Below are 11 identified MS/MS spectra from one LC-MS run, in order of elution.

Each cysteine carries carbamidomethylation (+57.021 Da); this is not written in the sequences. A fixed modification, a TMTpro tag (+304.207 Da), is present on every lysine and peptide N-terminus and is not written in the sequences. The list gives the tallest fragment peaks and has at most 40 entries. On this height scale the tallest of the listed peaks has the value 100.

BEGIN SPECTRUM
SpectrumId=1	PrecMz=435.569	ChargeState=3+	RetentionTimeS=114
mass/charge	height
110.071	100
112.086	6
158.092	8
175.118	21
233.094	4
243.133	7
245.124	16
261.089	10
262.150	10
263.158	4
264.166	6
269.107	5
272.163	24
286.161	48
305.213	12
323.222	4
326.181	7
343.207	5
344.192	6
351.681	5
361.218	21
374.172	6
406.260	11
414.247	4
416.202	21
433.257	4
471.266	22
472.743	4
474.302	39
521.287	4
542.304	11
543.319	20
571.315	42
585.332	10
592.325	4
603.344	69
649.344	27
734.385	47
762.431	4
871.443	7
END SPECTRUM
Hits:
1. EHMELVSR - confident
Theoretical neutral mass: 1303.6879 Da
Matched intensity: 82%
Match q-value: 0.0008
Peak annotations:
- 110.071: immonium H
- 112.086: immonium R-NH3
- 158.092: y1-NH3
- 175.118: y1
- 233.094: internal-ME-CO
- 243.133: internal-EL
- 245.124: y2-NH3
- 261.089: internal-ME
- 262.150: y2
- 269.107: internal-HM
- 286.161: b2^2+
- 305.213: intact tag
- 343.207: y3-H2O
- 344.192: y3-NH3
- 351.681: b3^2+
- 361.218: y3
- 374.172: internal-MEL
- 406.260: a1
- 416.202: b4^2+
- 472.743: b5^2+
- 474.302: y4
- 543.319: a2
- 571.315: b2
- 585.332: y5-H2O
- 603.344: y5
- 734.385: y6
- 871.443: y7

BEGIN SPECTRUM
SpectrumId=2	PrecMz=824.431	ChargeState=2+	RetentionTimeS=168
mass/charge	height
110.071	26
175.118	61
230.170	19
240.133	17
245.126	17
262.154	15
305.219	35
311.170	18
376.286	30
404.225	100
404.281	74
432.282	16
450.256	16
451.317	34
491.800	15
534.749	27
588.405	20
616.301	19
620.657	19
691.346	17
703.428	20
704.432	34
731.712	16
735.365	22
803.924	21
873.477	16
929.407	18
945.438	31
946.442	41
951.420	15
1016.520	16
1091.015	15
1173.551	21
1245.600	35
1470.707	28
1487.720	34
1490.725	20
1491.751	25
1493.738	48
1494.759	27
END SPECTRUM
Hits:
1. VAIDNTNPDAASR - confident
Theoretical neutral mass: 1646.8549 Da
Matched intensity: 37%
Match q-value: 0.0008
Peak annotations:
- 175.118: y1
- 245.126: y2-NH3
- 262.154: y2
- 376.286: a1
- 404.225: y4
- 404.281: b1
- 588.405: b3
- 616.301: y6
- 703.428: b4
- 945.438: y9
- 1173.551: y11

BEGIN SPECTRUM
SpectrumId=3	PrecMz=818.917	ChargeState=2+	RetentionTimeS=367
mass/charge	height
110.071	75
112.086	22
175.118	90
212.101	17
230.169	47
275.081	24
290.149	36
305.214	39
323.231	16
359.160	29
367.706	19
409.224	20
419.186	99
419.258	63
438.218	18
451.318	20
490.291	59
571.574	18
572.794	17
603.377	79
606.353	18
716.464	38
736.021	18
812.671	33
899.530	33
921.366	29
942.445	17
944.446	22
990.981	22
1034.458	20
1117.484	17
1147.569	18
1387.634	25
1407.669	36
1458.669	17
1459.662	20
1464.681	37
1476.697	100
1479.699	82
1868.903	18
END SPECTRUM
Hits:
1. NAIINCLDEDR - confident
Theoretical neutral mass: 1635.8211 Da
Matched intensity: 40%
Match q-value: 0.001
Peak annotations:
- 112.086: immonium R-NH3
- 175.118: y1
- 290.149: y2
- 305.214: intact tag
- 419.186: y3
- 419.258: b1
- 490.291: b2
- 603.377: b3
- 716.464: b4
- 921.366: y7
- 1034.458: y8

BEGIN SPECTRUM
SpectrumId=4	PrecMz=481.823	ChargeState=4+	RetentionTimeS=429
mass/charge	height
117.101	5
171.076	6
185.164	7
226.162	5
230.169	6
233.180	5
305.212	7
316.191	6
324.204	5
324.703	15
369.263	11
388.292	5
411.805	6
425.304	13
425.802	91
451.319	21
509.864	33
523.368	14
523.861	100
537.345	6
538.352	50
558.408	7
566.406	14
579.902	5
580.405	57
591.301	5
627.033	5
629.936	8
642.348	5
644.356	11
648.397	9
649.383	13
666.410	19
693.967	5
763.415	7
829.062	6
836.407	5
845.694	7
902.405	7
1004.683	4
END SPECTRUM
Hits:
1. KIPVLVQSK - confident
Theoretical neutral mass: 1923.2703 Da
Matched intensity: 67%
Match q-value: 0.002
Peak annotations:
- 226.162: y1^2+
- 305.212: intact tag
- 324.703: y3-H2O^2+
- 369.263: b1^2+
- 425.802: b2^2+
- 451.319: y1
- 523.861: b4^2+
- 538.352: y2
- 580.405: b5^2+
- 629.936: b6^2+
- 648.397: y3-H2O
- 649.383: y3-NH3
- 666.410: y3
- 693.967: b7^2+

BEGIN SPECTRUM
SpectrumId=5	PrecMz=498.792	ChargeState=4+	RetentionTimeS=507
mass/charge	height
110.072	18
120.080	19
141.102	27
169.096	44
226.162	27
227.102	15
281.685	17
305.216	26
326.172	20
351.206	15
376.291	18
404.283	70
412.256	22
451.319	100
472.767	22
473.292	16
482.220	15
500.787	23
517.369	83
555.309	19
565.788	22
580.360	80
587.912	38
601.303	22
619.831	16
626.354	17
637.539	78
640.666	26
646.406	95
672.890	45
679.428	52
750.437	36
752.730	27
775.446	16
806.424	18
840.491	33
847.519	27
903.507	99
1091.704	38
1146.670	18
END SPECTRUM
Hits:
1. VIEEQLEPAVEK - confident
Theoretical neutral mass: 1991.1436 Da
Matched intensity: 54%
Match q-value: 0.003
Peak annotations:
- 141.102: internal-PA-CO
- 169.096: internal-PA
- 226.162: y1^2+
- 227.102: internal-EP
- 305.216: intact tag
- 404.283: b1
- 451.319: y1
- 517.369: b2
- 580.360: y2
- 646.406: b3
- 679.428: y3
- 775.446: b4
- 847.519: y5
- 903.507: b5

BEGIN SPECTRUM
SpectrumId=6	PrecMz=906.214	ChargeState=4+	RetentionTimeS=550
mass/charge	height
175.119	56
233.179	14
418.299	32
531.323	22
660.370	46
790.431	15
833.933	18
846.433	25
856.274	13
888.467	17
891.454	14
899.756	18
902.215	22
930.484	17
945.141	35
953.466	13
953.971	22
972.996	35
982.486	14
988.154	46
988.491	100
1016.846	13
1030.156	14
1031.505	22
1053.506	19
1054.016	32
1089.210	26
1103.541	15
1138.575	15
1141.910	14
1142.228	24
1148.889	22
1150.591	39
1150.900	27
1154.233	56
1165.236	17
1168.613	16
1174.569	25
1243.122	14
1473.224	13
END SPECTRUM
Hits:
1. LQDETNLRLEAENNLAAYRQEADEATLAR - fairly confident
Theoretical neutral mass: 3620.8355 Da
Matched intensity: 51%
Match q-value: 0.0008
Peak annotations:
- 175.119: y1
- 418.299: b1
- 531.323: y5
- 660.370: y6
- 790.431: b4
- 846.433: y8
- 953.466: y17^2+
- 953.971: y17^2+ 13C
- 972.996: b14^2+
- 988.154: b23^3+
- 988.491: b6-NH3
- 1053.506: y19^2+
- 1054.016: y19^2+ 13C
- 1103.541: y10
- 1174.569: y21^2+
- 1473.224: b23-NH3^2+

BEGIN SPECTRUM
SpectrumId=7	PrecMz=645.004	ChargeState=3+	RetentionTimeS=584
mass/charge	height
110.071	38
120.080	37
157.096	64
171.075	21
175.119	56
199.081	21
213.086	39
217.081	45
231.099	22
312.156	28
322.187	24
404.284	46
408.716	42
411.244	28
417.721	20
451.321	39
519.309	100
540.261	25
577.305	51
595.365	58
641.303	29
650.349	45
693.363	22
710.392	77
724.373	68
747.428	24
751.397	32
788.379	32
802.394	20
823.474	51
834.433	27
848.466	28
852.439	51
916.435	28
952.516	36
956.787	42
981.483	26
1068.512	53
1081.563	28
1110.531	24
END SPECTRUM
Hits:
1. VDMTTEEIDALVHR - confident
Theoretical neutral mass: 1931.9947 Da
Matched intensity: 52%
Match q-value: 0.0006
Peak annotations:
- 110.071: immonium H
- 175.119: y1
- 213.086: internal-TE-H2O
- 231.099: internal-TE
- 404.284: b1
- 411.244: y3
- 519.309: b2
- 595.365: y5
- 650.349: b3
- 693.363: y6-NH3
- 710.392: y6
- 751.397: b4
- 823.474: y7
- 834.433: b5-H2O
- 852.439: b5
- 952.516: y8
- 981.483: b6
- 1081.563: y9
- 1110.531: b7

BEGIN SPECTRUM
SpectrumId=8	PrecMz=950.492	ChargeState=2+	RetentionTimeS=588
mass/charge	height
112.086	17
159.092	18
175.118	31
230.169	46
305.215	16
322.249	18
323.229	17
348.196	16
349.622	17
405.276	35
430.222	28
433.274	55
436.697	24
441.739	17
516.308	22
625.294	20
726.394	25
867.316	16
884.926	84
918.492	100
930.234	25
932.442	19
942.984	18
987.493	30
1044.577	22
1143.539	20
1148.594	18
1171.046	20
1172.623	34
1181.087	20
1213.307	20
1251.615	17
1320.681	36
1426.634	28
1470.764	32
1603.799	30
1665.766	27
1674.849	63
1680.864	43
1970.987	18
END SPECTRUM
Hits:
1. QM[+15.9949]FEGEVASLEALR - fairly confident
Theoretical neutral mass: 1898.9733 Da
Matched intensity: 30%
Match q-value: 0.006
Peak annotations:
- 112.086: immonium R-NH3
- 175.118: y1
- 305.215: intact tag
- 405.276: a1
- 433.274: b1
- 516.308: b2-CH4SO
- 918.492: precursor-CH4SO^2+
- 1044.577: y10
- 1148.594: b8-CH4SO
- 1320.681: y12

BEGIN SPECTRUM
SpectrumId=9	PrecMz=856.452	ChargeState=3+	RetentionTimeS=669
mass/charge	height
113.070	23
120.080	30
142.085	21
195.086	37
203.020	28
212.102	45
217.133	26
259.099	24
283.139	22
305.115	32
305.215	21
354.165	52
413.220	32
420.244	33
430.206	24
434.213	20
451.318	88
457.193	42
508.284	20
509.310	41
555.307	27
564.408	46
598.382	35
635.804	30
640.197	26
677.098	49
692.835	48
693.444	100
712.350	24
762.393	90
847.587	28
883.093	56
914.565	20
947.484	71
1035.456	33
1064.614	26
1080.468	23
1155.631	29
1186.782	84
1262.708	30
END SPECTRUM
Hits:
1. DINDNAPNFPTEELEIK - confident
Theoretical neutral mass: 2566.3412 Da
Matched intensity: 41%
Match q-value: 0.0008
Peak annotations:
- 120.080: immonium F
- 283.139: internal-NAP
- 305.215: intact tag
- 420.244: b1
- 430.206: internal-APNF
- 451.318: y1
- 457.193: internal-PTEE
- 564.408: y2
- 693.444: y3
- 762.393: b4
- 947.484: b6
- 1064.614: y6
- 1262.708: y8

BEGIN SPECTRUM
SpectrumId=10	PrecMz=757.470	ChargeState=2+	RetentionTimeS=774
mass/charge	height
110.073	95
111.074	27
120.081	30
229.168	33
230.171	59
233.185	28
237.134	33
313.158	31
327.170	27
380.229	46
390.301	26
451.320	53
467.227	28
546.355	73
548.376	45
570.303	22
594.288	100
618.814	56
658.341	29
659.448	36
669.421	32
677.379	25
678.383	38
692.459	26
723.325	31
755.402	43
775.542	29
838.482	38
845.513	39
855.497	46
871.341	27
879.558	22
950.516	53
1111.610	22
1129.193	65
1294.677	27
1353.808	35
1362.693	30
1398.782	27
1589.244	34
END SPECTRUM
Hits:
1. LQLWAFK - fairly confident
Theoretical neutral mass: 1512.9314 Da
Matched intensity: 24%
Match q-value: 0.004
Peak annotations:
- 120.081: immonium F
- 390.301: a1
- 451.320: y1
- 546.355: b2
- 659.448: b3
- 669.421: y3
- 838.482: y4-NH3
- 845.513: b4
- 855.497: y4

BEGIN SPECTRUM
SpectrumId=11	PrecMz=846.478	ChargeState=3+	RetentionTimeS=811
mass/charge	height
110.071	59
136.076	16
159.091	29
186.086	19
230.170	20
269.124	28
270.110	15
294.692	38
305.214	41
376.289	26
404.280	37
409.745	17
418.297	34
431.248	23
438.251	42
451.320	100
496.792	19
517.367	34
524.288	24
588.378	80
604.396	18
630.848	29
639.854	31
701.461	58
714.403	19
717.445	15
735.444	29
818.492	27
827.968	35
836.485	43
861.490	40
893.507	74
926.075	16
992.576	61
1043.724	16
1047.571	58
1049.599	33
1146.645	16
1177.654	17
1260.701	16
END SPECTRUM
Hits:
1. VLSMTGVGQTLVWCLHK - confident
Theoretical neutral mass: 2536.4155 Da
Matched intensity: 72%
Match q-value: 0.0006
Peak annotations:
- 110.071: immonium H
- 159.091: immonium W
- 186.086: internal-GQ
- 294.692: y2^2+
- 305.214: intact tag
- 376.289: a1
- 404.280: b1
- 431.248: y4^2+
- 451.320: y1
- 517.367: b2
- 524.288: y5^2+
- 588.378: y2
- 604.396: b3
- 701.461: y3
- 735.444: b4
- 836.485: b5
- 861.490: y4
- 893.507: b6
- 992.576: b7
- 1047.571: y5
- 1049.599: b8
- 1146.645: y6
- 1177.654: b9
- 1260.701: b10-H2O

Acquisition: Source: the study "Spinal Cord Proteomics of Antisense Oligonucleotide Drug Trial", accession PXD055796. In terms of species, the sample is from Homo sapiens. The sample: run type: fraction series; material: spinal cord tissue; extract: high-pH reversed-phase peptide fraction; fraction: 55. Digest: trypsin. Instrument and fragmentation method: Orbitrap Astral, HCD.